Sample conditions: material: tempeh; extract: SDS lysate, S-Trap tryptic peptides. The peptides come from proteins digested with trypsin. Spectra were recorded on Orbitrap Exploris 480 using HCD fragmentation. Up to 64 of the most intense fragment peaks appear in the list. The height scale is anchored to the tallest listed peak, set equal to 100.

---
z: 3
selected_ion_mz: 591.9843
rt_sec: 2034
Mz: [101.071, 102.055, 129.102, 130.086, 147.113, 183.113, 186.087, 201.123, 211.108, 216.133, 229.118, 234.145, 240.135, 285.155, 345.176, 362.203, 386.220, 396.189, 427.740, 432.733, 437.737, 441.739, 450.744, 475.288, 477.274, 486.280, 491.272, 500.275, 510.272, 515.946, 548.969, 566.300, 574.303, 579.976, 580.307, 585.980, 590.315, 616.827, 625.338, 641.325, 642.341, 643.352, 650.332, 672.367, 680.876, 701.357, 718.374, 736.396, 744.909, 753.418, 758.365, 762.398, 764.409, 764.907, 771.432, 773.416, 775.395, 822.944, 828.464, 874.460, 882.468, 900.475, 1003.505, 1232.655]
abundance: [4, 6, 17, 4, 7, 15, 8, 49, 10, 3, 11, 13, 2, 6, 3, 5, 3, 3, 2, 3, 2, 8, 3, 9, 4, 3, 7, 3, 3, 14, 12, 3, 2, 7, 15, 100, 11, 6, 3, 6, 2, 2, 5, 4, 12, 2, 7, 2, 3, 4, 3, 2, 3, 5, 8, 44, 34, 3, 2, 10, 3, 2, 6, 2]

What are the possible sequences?
EVGQKTKEVGQDIQSK (confident, 99%)

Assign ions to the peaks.
101.071,immonium Q
102.055,a1
129.102,y1-18
130.086,y1-17
147.113,y1
186.087,internal-GQ
201.123,a2
211.108,b2-18
216.133,y2-18
229.118,b2
234.145,y2
285.155,internal-VGQ
345.176,y3-17
362.203,y3
386.220,b7^2
396.189,b4-18
437.737,y8^2
441.739,b8-18^2
450.744,b8^2
475.288,y4
491.272,b9-18^2
500.275,b9^2
515.946,y14^3
548.969,y15^3
566.300,y10^2
585.980,p-18^3
590.315,y5
616.827,y11^2
625.338,b6-18
641.325,b12-18^2
643.352,b6
650.332,b12^2
672.367,y12-17^2
680.876,y12^2
701.357,y6-17
718.374,y6
736.396,y13-17^2
744.909,y13^2
753.418,b7-18
758.365,y7-17
762.398,b14-17^2
764.409,y14-18^2
764.907,y14-17^2
771.432,b7
773.416,y14^2
775.395,y7
822.944,y15^2
874.460,y8
882.468,b8-18
900.475,b8
1003.505,y9
1232.655,y11